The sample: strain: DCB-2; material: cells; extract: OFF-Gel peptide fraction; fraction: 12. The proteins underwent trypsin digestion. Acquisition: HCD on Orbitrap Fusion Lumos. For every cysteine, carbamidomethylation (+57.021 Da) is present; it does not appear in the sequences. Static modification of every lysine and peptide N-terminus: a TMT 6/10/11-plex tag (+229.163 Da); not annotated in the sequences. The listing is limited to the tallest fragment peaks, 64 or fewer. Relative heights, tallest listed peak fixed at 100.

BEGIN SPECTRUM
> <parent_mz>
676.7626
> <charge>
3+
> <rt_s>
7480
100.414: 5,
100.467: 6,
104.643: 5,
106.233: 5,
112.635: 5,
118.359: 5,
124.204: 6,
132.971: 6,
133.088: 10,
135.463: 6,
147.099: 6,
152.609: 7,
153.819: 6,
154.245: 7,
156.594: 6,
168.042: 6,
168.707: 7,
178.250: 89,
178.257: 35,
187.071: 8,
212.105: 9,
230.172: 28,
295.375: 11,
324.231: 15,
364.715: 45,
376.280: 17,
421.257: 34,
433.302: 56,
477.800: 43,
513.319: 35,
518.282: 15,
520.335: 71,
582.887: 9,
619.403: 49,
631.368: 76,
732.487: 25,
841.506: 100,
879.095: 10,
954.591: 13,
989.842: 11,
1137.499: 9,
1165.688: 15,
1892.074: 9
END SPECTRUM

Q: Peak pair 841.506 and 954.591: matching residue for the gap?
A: The residue mass of leucine or isoleucine (L/I) is 113.084, which matches the gap of 113.085.

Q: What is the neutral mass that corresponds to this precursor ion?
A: Mass (neutral) 2027.266 Da, computed as (m/z − 1.00728) × 3.

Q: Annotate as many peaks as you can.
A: 841.51 is b(6); 631.37 is b(4); 520.34 is y(3); 433.30 is y(2); 619.40 is y(4); 230.17 is cleaved tag; 732.49 is y(5); 376.28 is y(1); 518.28 is b(3); 1165.69 is b(10)-H2O; 324.23 is internal-LPL; 954.59 is b(7)

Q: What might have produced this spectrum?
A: NSSLPLLAASLLVSGK
Match confidence: 99%